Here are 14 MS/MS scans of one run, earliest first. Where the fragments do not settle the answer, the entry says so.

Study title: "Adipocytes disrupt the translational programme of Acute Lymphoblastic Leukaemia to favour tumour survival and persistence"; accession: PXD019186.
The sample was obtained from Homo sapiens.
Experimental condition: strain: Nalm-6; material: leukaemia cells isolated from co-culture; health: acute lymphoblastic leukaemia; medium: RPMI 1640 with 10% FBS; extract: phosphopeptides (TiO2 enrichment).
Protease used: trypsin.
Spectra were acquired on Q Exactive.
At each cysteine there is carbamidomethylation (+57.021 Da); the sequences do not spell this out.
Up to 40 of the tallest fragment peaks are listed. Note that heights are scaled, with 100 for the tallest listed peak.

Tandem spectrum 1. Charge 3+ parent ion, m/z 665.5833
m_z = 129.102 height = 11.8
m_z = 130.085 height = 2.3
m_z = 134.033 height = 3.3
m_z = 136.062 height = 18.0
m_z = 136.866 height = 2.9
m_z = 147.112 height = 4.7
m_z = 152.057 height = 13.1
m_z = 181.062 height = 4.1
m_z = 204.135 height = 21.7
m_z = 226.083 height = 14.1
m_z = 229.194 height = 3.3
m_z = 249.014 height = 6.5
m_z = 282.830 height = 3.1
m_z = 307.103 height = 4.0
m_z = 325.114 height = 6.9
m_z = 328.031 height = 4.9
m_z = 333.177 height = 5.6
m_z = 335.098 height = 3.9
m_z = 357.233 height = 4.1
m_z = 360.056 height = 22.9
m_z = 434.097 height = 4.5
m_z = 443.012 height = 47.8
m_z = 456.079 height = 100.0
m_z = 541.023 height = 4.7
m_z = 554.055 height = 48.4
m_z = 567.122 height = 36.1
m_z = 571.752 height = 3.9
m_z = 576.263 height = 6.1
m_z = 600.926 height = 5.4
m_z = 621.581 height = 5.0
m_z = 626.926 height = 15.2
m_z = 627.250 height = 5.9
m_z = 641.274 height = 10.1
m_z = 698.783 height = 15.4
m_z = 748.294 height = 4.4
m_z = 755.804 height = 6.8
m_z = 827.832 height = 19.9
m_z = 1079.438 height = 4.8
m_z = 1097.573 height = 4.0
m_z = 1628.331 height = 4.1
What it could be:
1. QNGSNDS[Phospho]DRYSDNEEGK, tentative, 50%
2. QNGSNDSDRYS[Phospho]DNEEGK, tentative, 45%
The peaks do not settle the modification site.
Ion assignments for the first candidate:
y1 147.112
y2 204.135
y3 333.177
y5 576.263
y1-H2O 129.102
y1-NH3 130.085
y11-H3PO4(2+) 641.274
y12-H3PO4(2+) 698.783
y13-H3PO4(2+) 755.804
y15-H3PO4(2+) 827.832
b2-NH3 226.083

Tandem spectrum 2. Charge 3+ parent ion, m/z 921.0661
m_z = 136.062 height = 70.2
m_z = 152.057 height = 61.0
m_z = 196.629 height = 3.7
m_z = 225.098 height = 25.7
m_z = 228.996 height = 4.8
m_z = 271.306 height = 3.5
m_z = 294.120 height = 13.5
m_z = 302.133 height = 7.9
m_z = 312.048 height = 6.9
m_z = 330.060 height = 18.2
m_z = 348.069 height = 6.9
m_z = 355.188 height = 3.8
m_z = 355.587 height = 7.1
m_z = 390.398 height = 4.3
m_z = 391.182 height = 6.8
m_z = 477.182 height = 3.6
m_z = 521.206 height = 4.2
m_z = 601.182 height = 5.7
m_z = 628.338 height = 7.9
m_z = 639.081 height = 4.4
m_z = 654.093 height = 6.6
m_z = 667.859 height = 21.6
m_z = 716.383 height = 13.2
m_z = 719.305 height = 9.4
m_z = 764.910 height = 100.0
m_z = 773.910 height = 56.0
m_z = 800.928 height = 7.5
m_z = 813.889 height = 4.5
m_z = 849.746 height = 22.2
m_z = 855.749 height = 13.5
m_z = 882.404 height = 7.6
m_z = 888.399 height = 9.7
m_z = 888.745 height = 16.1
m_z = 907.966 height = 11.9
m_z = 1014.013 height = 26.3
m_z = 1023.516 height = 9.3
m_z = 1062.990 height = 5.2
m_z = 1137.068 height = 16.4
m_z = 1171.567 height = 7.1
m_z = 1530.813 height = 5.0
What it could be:
1. SHSGTS[Phospho]PDNTAPPPPPPRPQPSHS[Phospho]R, doubtful, 20%
2. SHS[Phospho]GTSPDNTAPPPPPPRPQPSHS[Phospho]R, doubtful, 20%
3. SHSGTS[Phospho]PDNTAPPPPPPRPQPS[Phospho]HSR, doubtful, 20%
4. SHS[Phospho]GTSPDNTAPPPPPPRPQPS[Phospho]HSR, doubtful, 20%
5. something unlisted, doubtful, 20%
The peaks do not settle the modification site.
Ion assignments for the first candidate:
y14(2+) 813.889
y19(2+) 1062.990
b2 225.098
y12-H3PO4(2+) 667.859
y13-H3PO4(2+) 716.383
y14-H3PO4(2+) 764.910
y17-H3PO4(2+) 907.966
y19-H3PO4(2+) 1014.013
b3-H2O 294.120
precursor-H3PO4(3+) 888.399

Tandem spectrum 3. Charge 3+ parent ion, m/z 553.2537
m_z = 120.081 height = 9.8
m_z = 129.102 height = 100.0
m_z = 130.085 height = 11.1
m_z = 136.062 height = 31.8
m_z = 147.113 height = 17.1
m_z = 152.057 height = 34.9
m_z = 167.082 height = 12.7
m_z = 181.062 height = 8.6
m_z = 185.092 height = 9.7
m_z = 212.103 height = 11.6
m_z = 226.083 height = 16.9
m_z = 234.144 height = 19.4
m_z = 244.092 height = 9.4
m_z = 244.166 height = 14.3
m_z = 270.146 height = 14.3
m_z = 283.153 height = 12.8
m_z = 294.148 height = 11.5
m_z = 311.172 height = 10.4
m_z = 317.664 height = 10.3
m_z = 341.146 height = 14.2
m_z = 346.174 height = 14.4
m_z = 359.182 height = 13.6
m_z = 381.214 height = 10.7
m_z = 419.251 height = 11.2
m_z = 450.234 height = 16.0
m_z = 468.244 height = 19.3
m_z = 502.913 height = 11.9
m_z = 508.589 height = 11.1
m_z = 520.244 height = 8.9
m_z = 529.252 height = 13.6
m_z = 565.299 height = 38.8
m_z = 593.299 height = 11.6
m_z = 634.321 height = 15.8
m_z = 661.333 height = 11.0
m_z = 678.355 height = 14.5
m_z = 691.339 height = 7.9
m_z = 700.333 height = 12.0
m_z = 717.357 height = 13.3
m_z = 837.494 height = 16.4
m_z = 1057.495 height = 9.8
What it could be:
1. ENIKPNETS[Phospho]PSFSK, confident, 98%
Ion assignments:
y1 147.113
y2 234.144
y3 381.214
y4 468.244
y5 565.299
y5(2+) 283.153
b2 244.092
y1-H2O 129.102
y1-NH3 130.085
y4-H2O 450.234
y6-H3PO4 634.321
y6-H3PO4(2+) 317.664
b2-H2O 226.083
b6-H2O 678.355
internal-PNE 341.146
F immonium 120.081

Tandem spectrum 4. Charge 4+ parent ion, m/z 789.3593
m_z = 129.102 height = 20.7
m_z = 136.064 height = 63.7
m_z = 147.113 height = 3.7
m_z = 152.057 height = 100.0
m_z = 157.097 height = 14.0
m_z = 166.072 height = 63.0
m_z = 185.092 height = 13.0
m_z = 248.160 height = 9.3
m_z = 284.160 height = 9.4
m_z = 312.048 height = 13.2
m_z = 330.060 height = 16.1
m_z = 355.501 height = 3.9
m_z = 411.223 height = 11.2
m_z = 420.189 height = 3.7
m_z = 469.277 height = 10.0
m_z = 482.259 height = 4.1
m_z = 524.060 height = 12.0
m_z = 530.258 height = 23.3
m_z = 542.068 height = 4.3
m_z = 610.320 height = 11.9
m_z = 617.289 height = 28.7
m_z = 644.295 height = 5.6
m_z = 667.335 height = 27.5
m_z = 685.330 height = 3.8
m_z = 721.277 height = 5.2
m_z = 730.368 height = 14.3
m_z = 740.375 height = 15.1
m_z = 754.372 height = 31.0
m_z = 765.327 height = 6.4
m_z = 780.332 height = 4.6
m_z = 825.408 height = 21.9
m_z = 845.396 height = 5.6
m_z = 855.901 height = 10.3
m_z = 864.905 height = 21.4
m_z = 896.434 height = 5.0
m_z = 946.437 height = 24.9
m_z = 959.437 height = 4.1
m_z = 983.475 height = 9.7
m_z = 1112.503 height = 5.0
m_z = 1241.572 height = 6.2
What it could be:
1. SPVGKS[Phospho]PPSTGSTYGSSQKEESAASGGAAYTK, leaning, 65%
2. SPVGKSPPS[Phospho]TGSTYGSSQKEESAASGGAAYTK, doubtful, 15%
3. SPVGKSPPSTGS[Phospho]TYGSSQKEESAASGGAAYTK, doubtful, 10%
4. SPVGKSPPST[Phospho]GSTYGSSQKEESAASGGAAYTK, doubtful, 5%
The peaks do not settle the modification site.
Ion assignments for the first candidate:
y1 147.113
y2 248.160
y3 411.223
y4 482.259
y6 610.320
y7 667.335
y8 754.372
y9 825.408
y11 983.475
y13 1241.572
y14(2+) 685.330
y18(2+) 864.905
y19(2+) 946.437
b2 185.092
b3 284.160
b5 469.277
y1-H2O 129.102
y18-H2O(2+) 855.901
a2 157.097

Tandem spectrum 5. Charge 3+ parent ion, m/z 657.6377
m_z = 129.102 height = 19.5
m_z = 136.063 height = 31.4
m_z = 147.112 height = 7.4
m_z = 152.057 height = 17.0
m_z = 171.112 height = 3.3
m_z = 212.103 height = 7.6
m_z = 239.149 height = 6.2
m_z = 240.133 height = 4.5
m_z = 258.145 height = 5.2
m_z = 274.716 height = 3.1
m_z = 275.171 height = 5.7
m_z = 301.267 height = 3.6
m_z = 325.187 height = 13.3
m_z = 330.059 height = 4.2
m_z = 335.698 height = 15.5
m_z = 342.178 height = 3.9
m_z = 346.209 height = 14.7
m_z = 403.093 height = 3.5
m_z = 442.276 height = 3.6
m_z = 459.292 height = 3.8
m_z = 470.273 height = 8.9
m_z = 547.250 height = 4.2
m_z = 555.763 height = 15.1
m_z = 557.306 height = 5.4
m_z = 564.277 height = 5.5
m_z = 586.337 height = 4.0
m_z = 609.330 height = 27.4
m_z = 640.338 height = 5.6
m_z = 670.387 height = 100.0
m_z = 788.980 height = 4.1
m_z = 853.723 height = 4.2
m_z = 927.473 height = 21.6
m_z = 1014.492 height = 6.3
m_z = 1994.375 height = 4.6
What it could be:
1. KQNVSTSNSGS[Phospho]MPNLAQK, leaning, 70%
2. KQNVSTSNS[Phospho]GSMPNLAQK, doubtful, 20%
The peaks do not settle the modification site.
Ion assignments for the first candidate:
y1 147.112
y2 275.171
y3 346.209
y4 459.292
y6 670.387
y6(2+) 335.698
b4 470.273
b5 557.306
y1-H2O 129.102
y2-NH3 258.145
y9-H3PO4 927.473
b2-H2O 239.149
b2-NH3 240.133
b6-H2O 640.338
a4 442.276
internal-PN 212.103
internal-PNL 325.187
internal-QNV 342.178

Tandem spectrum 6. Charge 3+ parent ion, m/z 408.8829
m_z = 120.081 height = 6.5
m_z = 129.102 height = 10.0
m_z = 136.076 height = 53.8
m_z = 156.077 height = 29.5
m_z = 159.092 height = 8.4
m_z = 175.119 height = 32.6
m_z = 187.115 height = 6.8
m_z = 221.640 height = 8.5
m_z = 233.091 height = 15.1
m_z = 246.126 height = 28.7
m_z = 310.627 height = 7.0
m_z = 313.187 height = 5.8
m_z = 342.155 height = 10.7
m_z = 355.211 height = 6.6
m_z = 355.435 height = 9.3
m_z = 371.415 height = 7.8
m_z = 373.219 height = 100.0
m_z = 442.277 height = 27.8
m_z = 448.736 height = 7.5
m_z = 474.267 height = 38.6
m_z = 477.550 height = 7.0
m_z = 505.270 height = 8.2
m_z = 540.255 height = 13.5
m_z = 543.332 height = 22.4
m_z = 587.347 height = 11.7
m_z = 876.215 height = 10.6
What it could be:
1. QKS[Phospho]LTLTPTR, tentative, 55%
2. QKSLT[Phospho]LTPTR, doubtful, 35%
The peaks do not settle the modification site.
Ion assignments for the first candidate:
y1 175.119
y3 373.219
y3(2+) 187.115
y4 474.267
y5 587.347
y3-H2O 355.211
b2-H2O(2+) 120.081

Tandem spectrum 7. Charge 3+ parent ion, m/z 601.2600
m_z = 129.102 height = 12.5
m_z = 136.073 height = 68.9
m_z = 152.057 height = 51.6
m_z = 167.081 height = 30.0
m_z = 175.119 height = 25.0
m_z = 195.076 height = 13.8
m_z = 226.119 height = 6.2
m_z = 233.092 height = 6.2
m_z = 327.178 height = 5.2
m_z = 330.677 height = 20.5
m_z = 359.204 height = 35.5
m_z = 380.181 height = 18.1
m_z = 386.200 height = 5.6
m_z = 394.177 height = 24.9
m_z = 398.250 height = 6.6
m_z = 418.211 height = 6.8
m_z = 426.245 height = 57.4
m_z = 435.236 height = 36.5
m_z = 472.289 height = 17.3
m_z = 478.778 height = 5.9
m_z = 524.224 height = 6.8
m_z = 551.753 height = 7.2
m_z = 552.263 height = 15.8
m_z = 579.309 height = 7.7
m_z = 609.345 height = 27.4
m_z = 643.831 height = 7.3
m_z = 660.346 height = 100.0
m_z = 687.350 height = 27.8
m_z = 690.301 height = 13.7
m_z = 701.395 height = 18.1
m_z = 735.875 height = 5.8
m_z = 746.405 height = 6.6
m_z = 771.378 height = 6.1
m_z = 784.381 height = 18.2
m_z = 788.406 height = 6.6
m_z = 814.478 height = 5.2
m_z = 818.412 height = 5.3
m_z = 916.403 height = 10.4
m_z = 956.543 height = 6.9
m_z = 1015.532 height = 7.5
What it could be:
1. RTS[Phospho]VPS[Phospho]PEQPQPYR, tentative, 60%
2. RT[Phospho]SVPS[Phospho]PEQPQPYR, doubtful, 35%
The peaks do not settle the modification site.
Ion assignments for the first candidate:
y1 175.119
y3 435.236
y5 660.346
y5(2+) 330.677
y6 788.406
b4 524.224
y3-NH3 418.211
y6-NH3 771.378
b3-H3PO4 327.178
b4-H3PO4 426.245
b6-H3PO4 690.301
b7-H3PO4(2+) 394.177
internal-QP 226.119

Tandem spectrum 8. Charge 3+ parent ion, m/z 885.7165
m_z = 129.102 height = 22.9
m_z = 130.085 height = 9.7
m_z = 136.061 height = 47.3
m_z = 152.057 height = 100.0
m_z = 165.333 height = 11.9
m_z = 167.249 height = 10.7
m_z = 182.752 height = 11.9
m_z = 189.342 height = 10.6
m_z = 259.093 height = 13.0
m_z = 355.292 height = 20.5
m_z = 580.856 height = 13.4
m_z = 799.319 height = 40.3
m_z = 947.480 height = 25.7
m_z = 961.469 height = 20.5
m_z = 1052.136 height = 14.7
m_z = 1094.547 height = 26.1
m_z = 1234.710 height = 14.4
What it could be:
1. KLSSS[Phospho]SEPYEEDEFNDDQSIKK, doubtful, 15%
2. KLSS[Phospho]SSEPYEEDEFNDDQSIKK, doubtful, 15%
3. KLS[Phospho]SSSEPYEEDEFNDDQSIKK, doubtful, 15%
4. KLSSSS[Phospho]EPYEEDEFNDDQSIKK, doubtful, 15%
5. something unlisted, tentative, 40%
The peaks do not settle the modification site.
Ion assignments for the first candidate:
y8 947.480
y9 1094.547
b7 799.319
y1-H2O 129.102
y1-NH3 130.085
b9-H3PO4 961.469

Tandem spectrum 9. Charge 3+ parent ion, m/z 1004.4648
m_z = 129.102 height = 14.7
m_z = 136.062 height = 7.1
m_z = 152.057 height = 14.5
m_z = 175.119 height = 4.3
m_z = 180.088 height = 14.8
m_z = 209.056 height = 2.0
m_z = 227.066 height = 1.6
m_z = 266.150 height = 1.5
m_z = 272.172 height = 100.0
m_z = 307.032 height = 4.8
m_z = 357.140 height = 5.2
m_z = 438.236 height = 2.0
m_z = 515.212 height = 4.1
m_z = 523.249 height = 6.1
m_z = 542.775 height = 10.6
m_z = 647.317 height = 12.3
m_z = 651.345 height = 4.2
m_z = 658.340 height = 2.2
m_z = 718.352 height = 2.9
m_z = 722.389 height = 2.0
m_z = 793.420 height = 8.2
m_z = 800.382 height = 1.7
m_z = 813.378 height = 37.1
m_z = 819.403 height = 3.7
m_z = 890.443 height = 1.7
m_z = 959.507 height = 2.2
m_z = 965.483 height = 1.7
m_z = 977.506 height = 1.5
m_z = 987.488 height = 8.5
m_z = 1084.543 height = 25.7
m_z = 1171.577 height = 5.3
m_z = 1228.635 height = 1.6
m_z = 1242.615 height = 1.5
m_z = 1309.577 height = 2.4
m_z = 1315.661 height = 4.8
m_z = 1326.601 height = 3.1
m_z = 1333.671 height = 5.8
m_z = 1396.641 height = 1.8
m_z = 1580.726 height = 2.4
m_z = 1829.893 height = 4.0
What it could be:
1. AAKPGPAEAPSPT[Phospho]ASPSGDASPPATAPYDPR, doubtful, 35%
2. AAKPGPAEAPSPTAS[Phospho]PSGDASPPATAPYDPR, doubtful, 25%
3. AAKPGPAEAPS[Phospho]PTASPSGDASPPATAPYDPR, doubtful, 20%
4. AAKPGPAEAPSPTASPS[Phospho]GDASPPATAPYDPR, doubtful, 15%
The peaks do not settle the modification site.
Ion assignments for the first candidate:
y1 175.119
y2 272.172
y5 647.317
y6 718.352
y7 819.403
y8 890.443
y9 987.488
y10 1084.543
y10(2+) 542.775
y11 1171.577
y12 1242.615
b8 722.389
b9 793.420
b11 977.506
b14 1326.601
b14-H3PO4 1228.635
b14-NH3 1309.577
b15-H3PO4 1315.661
b15-H3PO4(2+) 658.340
internal-PPA 266.150
internal-PSGD 357.140
internal-PPATA 438.236
internal-PSGDAS 515.212
internal-PGPAEA 523.249

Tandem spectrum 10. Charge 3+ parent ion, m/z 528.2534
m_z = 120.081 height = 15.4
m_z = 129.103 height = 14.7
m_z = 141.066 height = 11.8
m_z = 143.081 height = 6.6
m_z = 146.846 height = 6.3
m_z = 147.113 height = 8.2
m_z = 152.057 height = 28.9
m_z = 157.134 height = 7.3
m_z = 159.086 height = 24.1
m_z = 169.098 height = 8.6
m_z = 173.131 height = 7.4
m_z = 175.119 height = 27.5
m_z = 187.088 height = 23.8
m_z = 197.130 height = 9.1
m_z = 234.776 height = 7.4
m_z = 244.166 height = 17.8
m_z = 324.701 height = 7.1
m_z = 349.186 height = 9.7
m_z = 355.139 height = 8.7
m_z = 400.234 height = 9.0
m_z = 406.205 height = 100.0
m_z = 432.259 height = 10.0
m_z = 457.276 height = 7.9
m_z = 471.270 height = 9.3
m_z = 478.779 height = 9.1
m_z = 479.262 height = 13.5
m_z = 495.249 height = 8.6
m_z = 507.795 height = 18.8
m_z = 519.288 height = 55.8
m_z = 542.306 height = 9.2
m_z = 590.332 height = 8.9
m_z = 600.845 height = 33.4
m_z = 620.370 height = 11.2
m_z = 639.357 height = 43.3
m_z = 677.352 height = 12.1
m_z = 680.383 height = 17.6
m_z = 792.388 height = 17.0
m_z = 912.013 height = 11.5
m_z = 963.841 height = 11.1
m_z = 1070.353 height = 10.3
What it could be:
1. LAQTT[Phospho]PVDSALGSSR, leaning, 75%
2. LAQT[Phospho]TPVDSALGSSR, doubtful, 20%
The peaks do not settle the modification site.
Ion assignments for the first candidate:
y1 175.119
y3 349.186
y4 406.205
y5 519.288
y6 590.332
y7 677.352
y8 792.388
a2 157.134

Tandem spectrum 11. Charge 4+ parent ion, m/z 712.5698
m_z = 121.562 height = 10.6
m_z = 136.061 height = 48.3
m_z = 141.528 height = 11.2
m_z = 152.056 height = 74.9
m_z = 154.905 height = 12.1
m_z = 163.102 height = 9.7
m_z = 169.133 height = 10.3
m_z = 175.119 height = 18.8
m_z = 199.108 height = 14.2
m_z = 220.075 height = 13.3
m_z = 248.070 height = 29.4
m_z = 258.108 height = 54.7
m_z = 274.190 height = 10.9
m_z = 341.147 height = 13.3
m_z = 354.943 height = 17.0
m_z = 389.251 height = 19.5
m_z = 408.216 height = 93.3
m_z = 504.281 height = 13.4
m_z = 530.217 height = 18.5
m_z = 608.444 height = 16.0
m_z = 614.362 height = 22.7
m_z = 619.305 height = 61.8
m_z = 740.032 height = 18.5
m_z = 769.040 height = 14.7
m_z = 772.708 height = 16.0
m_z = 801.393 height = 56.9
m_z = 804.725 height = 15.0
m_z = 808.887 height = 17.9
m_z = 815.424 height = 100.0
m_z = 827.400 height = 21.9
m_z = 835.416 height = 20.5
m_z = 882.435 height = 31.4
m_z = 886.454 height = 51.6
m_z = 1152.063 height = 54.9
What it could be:
1. SCTPSPDQISHRAS[Phospho]LEDAPVDDLTR, doubtful, 35%
2. SCTPSPDQIS[Phospho]HRASLEDAPVDDLTR, doubtful, 20%
3. SCTPS[Phospho]PDQISHRASLEDAPVDDLTR, doubtful, 20%
4. SCT[Phospho]PSPDQISHRASLEDAPVDDLTR, doubtful, 15%
The peaks do not settle the modification site.
Ion assignments for the first candidate:
y1 175.119
y3 389.251
y4 504.281
y5 619.305
y7 815.424
y7(2+) 408.216
b2 248.070
y16-H3PO4(2+) 882.435
a2 220.075
internal-TP 199.108
internal-PDQ 341.147

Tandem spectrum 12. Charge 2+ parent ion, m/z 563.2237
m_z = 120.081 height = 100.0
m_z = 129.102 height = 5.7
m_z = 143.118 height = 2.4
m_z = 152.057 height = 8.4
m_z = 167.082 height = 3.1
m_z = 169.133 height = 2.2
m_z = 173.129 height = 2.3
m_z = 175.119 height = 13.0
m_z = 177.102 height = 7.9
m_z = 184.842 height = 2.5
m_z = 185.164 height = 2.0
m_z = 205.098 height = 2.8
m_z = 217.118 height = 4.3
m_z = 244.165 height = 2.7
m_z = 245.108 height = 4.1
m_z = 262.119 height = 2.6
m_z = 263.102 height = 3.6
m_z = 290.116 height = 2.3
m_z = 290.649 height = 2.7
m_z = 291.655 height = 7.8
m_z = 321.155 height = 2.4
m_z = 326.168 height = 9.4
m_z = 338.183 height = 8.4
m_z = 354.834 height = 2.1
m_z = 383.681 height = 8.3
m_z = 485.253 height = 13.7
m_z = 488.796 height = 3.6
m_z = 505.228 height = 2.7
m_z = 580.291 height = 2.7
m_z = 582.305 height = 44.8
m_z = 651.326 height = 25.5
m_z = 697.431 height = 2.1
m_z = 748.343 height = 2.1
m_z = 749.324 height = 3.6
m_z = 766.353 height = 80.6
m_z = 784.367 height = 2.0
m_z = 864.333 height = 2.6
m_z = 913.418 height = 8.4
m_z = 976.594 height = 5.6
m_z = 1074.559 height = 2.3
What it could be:
1. GGFDS[Phospho]PFYR, confident, 99%
Ion assignments:
y1 175.119
y2 338.183
y3 485.253
y4 582.305
y4(2+) 291.655
y6 864.333
b3 262.119
y2-NH3 321.155
y5-H3PO4 651.326
y5-H3PO4(2+) 326.168
y6-H3PO4 766.353
y6-H3PO4(2+) 383.681
y7-H3PO4 913.418
internal-GF-CO 177.102
internal-GF 205.098
internal-FD 263.102
F immonium 120.081

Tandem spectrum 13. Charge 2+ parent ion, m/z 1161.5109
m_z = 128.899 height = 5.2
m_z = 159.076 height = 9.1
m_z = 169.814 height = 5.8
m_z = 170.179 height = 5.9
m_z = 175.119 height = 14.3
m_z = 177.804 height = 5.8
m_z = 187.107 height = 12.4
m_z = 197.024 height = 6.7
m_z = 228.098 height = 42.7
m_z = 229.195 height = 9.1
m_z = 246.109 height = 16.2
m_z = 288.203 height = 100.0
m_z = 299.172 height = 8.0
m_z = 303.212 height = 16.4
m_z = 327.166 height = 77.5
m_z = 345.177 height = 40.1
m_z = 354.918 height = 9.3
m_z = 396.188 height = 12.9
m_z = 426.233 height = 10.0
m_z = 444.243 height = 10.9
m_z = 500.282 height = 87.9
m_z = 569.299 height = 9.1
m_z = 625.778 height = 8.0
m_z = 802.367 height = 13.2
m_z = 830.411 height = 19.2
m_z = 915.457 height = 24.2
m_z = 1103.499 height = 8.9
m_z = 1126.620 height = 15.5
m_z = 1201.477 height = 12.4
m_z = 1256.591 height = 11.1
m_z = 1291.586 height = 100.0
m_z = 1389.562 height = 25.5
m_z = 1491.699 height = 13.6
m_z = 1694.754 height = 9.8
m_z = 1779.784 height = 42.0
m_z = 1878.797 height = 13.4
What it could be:
1. SASVVSSDSISTSADNFS[Phospho]PDLR, confident, 99%
Ion assignments:
y1 175.119
y2 288.203
y4 500.282
y10 1201.477
y12 1389.562
y17 1878.797
b2 159.076
b3 246.109
b4 345.177
b5 444.243
y5-H3PO4 569.299
y7-H3PO4 830.411
y10-H3PO4 1103.499
y12-H3PO4 1291.586
y14-H3PO4 1491.699
b3-H2O 228.098
b4-H2O 327.166
b5-H2O 426.233
b9-H2O 802.367
b10-H2O 915.457
internal-SV 187.107

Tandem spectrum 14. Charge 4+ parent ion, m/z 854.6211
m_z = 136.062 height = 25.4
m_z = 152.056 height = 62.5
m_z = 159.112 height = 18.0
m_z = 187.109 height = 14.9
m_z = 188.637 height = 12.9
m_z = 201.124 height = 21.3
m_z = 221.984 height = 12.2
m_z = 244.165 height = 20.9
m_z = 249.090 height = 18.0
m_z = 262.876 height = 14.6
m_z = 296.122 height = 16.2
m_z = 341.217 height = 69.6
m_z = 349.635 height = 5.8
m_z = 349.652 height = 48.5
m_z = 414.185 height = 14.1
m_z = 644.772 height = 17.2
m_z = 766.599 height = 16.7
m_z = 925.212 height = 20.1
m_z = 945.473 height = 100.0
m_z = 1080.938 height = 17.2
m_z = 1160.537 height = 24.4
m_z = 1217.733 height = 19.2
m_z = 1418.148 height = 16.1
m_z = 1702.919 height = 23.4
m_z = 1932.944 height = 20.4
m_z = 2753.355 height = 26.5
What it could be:
1. SVS[Phospho]PESNDSISEELNHFKPIVCS[Phospho]PCTPPK, doubtful, 25%
2. SVS[Phospho]PESNDSISEELNHFKPIVCSPCT[Phospho]PPK, doubtful, 10%
3. SVSPES[Phospho]NDSISEELNHFKPIVCS[Phospho]PCTPPK, doubtful, 5%
4. something unlisted, tentative, 60%
The peaks do not settle the modification site.
Ion assignments for the first candidate:
y2 244.165
y3 341.217
y19(2+) 1160.537
b2 187.109
b19-NH3(2+) 1080.938
a2 159.112